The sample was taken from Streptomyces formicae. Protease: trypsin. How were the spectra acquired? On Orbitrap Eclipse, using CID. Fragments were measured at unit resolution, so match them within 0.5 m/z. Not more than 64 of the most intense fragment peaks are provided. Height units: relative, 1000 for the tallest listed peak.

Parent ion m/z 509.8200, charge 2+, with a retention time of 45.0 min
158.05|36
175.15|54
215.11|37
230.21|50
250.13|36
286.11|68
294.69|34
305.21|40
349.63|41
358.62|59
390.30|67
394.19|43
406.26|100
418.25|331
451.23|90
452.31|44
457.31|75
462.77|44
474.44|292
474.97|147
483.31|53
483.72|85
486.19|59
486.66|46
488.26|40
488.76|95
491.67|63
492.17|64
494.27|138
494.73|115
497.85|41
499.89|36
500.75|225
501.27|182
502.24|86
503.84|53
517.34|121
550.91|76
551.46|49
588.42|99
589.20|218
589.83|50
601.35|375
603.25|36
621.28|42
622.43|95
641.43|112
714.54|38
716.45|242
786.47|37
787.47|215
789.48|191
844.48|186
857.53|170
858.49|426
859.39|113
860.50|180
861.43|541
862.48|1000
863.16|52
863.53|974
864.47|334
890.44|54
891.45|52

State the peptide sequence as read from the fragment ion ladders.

The precursor is at m/z 509.8200, its charge is 2+, and its neutral mass is 1017.625 Da.

y series | from C-terminus | start H2O + H+ (19.018):
y1 175.15: +156.13 = R
y(n) 502.24: +327.09 = an unread stretch
y(n) 601.35: +99.11 = V
From the final y ion to the whole peptide (MH+): 417.28 = L/I with the terminal +304.21

b series | from N-terminus | start H+ (1.007):
b1 418.25: +417.24 = L/I with the terminal +304.21
b2 517.34: +99.09 = V
b3 588.42: +71.08 = A
b4 716.45: +128.03 = Q
b5 787.47: +71.02 = A
b6 844.48: +57.01 = G
End of the b ladder to MH+ - H2O: 156.14 = R

matched_peptide = [+304.2071]-IVAQAGR; calculated_mass = 1017.626 Da. The steps do not tell L from I, so the letters chosen there are not shown by the ladders.

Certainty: highly likely
Peak identities:
158.05	y1-NH3
175.15	y1
215.11	y2-NH3
286.11	y3-NH3
390.30	a1
418.25	b1
500.75	precursor-H2O 2+
502.24	y5
517.34	b2
588.42	b3
601.35	y6
716.45	b4
787.47	b5
844.48	b6